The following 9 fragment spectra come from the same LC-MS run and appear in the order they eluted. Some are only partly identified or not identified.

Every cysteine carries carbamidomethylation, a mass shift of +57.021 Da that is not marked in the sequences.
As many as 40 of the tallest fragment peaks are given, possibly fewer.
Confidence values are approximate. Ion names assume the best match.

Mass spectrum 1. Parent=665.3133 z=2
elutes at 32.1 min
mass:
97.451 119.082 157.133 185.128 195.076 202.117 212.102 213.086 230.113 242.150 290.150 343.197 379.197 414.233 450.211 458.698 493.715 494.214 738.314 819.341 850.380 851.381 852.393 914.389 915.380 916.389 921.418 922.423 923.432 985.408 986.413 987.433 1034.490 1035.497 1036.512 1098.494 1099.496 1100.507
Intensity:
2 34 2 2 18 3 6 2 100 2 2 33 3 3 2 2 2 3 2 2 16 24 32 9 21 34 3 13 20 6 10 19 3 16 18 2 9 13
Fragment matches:
  450.211 y3 +QM[Oxidation]R
  819.341 y6 +H[Oxidation]SE
  916.389 y7 +P
  458.698 y7++
  987.433 y8 +A
  494.214 y8++
  1100.507 y9 +L
  230.113 b2 +TQ
  343.197 b3 +L
  414.233 b4 +A
  852.393 y7-CH4SO
  923.432 y8-CH4SO
  1036.512 y9-CH4SO
  212.102 b2-H2O
  213.086 b2-NH3
  202.117 a2
  157.133 internal LA-CO
  185.128 internal LA
  242.150 internal QL
Likeliest peptide: TQLAPH[Oxidation]SEQM[Oxidation]R (confidence 70%)

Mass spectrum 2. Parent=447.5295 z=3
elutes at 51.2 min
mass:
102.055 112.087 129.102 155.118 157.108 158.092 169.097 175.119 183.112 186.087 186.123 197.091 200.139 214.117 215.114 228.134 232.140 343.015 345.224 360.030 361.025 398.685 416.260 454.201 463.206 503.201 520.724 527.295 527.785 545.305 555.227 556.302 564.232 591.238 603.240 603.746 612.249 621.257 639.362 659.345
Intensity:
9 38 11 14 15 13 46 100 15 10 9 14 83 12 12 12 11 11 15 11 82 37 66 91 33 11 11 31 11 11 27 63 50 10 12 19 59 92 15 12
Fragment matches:
  175.119 y1 +R
  232.140 y2 +G
  345.224 y3 +L
  416.260 y4 +A
  545.305 y5 +E
  659.345 y7 +GG
  463.206 y9++ +E[Cation:Ca]V
  520.724 y10++ +D
  564.232 y11++ +S
  621.257 y12++ +N
  214.117 b2 +VN
  157.108 y1-H2O
  158.092 y1-NH3
  215.114 y2-NH3
  527.295 y5-H2O
  454.201 y9-H2O++
  555.227 y11-H2O++
  612.249 y12-H2O++
  197.091 b2-NH3
  186.123 a2
  102.055 imm E
  112.087 imm R-NH3
Likeliest peptide: VNSDEVGGEALGR, carrying a calcium ion in place of two protons (+37.947 Da) at an undetermined site (confidence 90%)

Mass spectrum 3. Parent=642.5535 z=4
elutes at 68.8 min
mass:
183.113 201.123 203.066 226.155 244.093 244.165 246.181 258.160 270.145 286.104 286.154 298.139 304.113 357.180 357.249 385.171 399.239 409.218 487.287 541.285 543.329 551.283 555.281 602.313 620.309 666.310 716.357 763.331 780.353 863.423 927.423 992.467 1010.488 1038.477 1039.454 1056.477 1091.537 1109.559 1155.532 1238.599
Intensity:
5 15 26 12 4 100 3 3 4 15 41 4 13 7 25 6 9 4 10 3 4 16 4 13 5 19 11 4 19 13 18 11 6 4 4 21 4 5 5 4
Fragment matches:
  246.181 y2 +VK
  551.283 y5 +GM[Oxidation]T
  666.310 y6 +N[Deamidated]
  780.353 y7 +N
  927.423 y8 +F
  1155.532 y10 +VE
  203.066 b2 +SD
  304.113 b3 +T
  487.287 y5-CH4SO
  602.313 y6-CH4SO
  716.357 y7-CH4SO
  763.331 y7-NH3
  863.423 y8-CH4SO
  992.467 y9-CH4SO
  1091.537 y10-CH4SO
  286.104 b3-H2O
  385.171 b4-H2O
  409.218 internal ASLH
Likeliest peptide: SDTVASLHTEKNEVEFNN[Deamidated]GM[Oxidation]TVK (confidence 90%)
Modified residues: deamidation on N18 and oxidation on M20; Intensity explained: 42%; Residues the ladder does not order: S1-D2, V4-E13, V14-E15, G19-T21, V22-K23

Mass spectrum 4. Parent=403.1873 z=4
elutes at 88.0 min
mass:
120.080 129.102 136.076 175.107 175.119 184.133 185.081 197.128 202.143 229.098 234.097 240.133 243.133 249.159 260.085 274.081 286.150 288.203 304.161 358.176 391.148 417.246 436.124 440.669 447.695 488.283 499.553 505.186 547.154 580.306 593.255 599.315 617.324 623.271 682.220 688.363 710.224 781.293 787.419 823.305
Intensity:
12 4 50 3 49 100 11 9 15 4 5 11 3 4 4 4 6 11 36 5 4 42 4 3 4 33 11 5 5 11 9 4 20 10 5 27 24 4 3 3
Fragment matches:
  175.119 y1 +R
  304.161 y2 +E
  417.246 y3 +L
  488.283 y4 +A
  617.324 y5 +E
  688.363 y6 +A
  623.271 y11++
  499.553 y14+++ +GGH
  823.305 b8
  286.150 y2-H2O
  599.315 y5-H2O
  243.133 internal LE
  136.076 imm Y
Likeliest peptide: IGGHGAEYVAEALER and a calcium ion in place of two protons (+37.947 Da), position not fixed by the fragments (confidence 90%)

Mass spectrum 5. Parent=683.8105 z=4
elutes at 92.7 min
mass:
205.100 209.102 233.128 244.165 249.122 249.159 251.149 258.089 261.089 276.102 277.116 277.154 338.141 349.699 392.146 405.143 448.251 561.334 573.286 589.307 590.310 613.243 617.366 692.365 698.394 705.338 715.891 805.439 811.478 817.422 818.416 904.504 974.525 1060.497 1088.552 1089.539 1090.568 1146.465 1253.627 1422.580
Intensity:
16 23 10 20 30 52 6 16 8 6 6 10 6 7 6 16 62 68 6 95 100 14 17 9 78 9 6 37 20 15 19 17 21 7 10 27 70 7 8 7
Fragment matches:
  448.251 y4
  561.334 y5 +L
  698.394 y6 +H
  349.699 y6++
  811.478 y7 +L
  1060.497 y18++
  276.102 b2 +[Carbamyl]-TM
  405.143 b3 +E
  613.243 b5 +AH
  258.089 b2-H2O
Likeliest peptide: [Carbamyl]-TMEAHPYSTMHNSNNYLHLSVSR (confidence 40%)

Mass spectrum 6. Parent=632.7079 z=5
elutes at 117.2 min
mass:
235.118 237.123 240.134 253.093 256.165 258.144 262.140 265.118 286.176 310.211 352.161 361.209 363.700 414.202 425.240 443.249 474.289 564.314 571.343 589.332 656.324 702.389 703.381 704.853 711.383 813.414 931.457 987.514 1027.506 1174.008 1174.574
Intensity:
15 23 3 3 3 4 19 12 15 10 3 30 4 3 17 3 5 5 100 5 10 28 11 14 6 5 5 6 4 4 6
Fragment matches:
  262.140 y2 +DK
  361.209 y3 +V
  474.289 y4 +I
  571.343 y5 +P
  286.176 y5++
  702.389 y6 +M
  987.514 y9 +N[Deamidated]GI
  564.314 b5
  711.383 b6 +F
  931.457 b8 +GY
  237.123 internal YT-CO
  253.093 internal DH
  265.118 internal YT
  310.211 internal PIV
  352.161 internal VDH
  425.240 internal PIVD
Likeliest peptide: VLVDHFGYTTDGKHEQDMVN[Deamidated]GIMPIVDK (confidence 90%)
Modified residues: deamidation on N20; Intensity explained: 76%; Residues the ladder does not order: V1-H5, G7-Y8, T9-V19, N20-I22, D27-K28

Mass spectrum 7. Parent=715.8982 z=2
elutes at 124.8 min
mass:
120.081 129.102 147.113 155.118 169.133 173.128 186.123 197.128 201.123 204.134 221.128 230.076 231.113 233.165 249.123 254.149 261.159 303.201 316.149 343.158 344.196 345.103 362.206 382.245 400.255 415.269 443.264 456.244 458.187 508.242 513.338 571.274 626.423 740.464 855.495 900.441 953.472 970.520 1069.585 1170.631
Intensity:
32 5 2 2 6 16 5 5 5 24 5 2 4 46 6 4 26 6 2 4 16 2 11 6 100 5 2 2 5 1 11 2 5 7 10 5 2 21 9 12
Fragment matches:
  147.113 y1 +K
  204.134 y2 +G
  303.201 y3 +V
  400.255 y4 +P
  513.338 y5 +L
  626.423 y6 +L
  740.464 y7 +N
  855.495 y8 +N[Deamidated]
  970.520 y9 +D
  1069.585 y10 +V
  1170.631 y11 +T
  261.159 b2 +IF
  362.206 b3 +T
  129.102 y1-H2O
  186.123 y2-H2O
  382.245 y4-H2O
  344.196 b3-H2O
  443.264 b4-H2O
  900.441 b8-H2O
  233.165 a2
  169.133 internal PV-CO
  173.128 internal TV-CO
  197.128 internal PV
  201.123 internal TV
  221.128 internal FT-CO
  230.076 internal N[Deamidated]N
  231.113 internal FT-H2O
  249.123 internal FT
  254.149 internal PVG
  316.149 internal TVD
  343.158 internal N[Deamidated]NL
  345.103 internal DN[Deamidated]N
  456.244 internal N[Deamidated]NLL
  458.187 internal DN[Deamidated]NL
  120.081 imm F
Likeliest peptide: IFTVDN[Deamidated]NLLPVGK (confidence 95%); else IFTVDNN[Deamidated]LLPVGK (confidence 5%)
Modified residues: deamidation on N6; Intensity explained: 97%; Residues the ladder does not order: I1-F2

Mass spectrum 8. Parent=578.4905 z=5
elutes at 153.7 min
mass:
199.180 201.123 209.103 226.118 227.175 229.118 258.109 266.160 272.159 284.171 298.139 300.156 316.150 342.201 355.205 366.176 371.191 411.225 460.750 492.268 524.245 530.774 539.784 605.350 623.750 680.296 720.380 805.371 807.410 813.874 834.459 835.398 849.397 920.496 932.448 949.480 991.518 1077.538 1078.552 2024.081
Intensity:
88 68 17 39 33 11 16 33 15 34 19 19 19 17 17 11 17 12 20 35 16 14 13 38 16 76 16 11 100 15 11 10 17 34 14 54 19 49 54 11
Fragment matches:
  284.171 y2 +HK
  355.205 y3 +A
  492.268 y4 +H
  605.350 y5 +L
  720.380 y6 +D
  807.410 y7 +S
  920.496 y8 +L
  460.750 y8++
  991.518 y9 +A
  1078.552 y10 +S
  539.784 y10++
  300.156 b3 +IAD
  371.191 b4 +A
  680.296 b14++
  813.874 b17++ +LPG
  849.397 b18++ +A
  266.160 y2-H2O
  530.774 y10-H2O++
  272.159 a3
  201.123 internal LS
  209.103 internal HA
  226.118 internal PGA
  229.118 internal DL
  258.109 internal ADA
  298.139 internal LSD-H2O
  316.150 internal LSD
  366.176 internal DLH
Likeliest peptide: IADALASAAGHLDDLPGALSALSDLHAHK and a calcium ion in place of two protons (+37.947 Da), position not fixed by the fragments (confidence 90%)

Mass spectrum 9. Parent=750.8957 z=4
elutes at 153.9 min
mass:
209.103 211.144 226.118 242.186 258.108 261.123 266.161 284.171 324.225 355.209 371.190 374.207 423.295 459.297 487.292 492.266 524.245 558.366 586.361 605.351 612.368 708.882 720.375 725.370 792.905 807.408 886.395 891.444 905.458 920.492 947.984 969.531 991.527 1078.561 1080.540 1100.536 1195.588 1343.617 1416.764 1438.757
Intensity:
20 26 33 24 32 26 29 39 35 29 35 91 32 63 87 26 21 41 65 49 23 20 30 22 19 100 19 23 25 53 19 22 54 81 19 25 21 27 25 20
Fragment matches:
  284.171 y2 +HK
  355.209 y3 +A
  492.266 y4 +H
  605.351 y5 +L
  720.375 y6 +D
  807.408 y7 +S
  920.492 y8 +L
  991.527 y9 +A
  1078.561 y10 +S
  1416.764 y14
  708.882 y14++
  891.444 y17++ +D[Cation:Na]DL
  947.984 y18++ +L
  1080.540 y21++ +AGH
  242.186 b2 +KI
  612.368 b6
  969.531 b11
  792.905 b16++
  905.458 b19++ +PGA
  266.161 y2-H2O
  209.103 internal HA
  211.144 internal LP
  226.118 internal PGA
  258.108 internal ADA
  371.190 internal IADA
Likeliest peptide: KIADALASAAGHLDDLPGALSALSDLHAHK with a sodium ion in place of a proton (+21.982 Da) (unlocalised) (confidence 90%)

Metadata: Protein cleavage by trypsin. Note that the instrument was Q Exactive Plus.